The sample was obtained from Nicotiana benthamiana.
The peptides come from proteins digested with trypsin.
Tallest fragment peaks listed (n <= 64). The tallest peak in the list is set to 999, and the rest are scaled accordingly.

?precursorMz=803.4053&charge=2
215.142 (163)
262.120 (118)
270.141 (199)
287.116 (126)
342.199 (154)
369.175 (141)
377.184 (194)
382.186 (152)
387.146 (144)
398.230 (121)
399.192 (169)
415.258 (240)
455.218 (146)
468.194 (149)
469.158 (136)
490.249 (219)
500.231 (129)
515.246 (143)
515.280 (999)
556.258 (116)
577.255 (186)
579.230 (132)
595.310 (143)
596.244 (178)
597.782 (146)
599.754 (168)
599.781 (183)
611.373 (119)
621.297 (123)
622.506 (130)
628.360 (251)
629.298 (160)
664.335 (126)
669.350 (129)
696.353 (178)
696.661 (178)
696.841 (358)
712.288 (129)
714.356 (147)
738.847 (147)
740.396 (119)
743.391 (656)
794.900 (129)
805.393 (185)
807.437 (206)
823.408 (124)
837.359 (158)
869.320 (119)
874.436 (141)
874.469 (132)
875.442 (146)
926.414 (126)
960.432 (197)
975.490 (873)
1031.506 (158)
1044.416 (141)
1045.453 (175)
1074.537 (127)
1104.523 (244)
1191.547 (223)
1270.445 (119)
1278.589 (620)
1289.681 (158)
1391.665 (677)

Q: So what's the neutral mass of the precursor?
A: 1604.796 Da, i.e. (m/z − 1.00728) × 2.

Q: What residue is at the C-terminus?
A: K, lysine.

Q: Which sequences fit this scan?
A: TILSSETMDIPDGVK
Confidence: 99%

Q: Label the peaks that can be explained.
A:
515.28	y(5)
628.36	y(6)
743.39	y(7)
874.44	y(8)
975.49	y(9)
1104.52	y(10)
1191.55	y(11)
1278.59	y(12)
1391.67	y(13)
696.35	y(13)²⁺
215.14	b(2)
415.26	b(4)
714.36	b(7)-H2O
960.43	b(9)-H2O
794.90	parent-NH3²⁺
369.18	internal PDGV
875.44	y(8)+i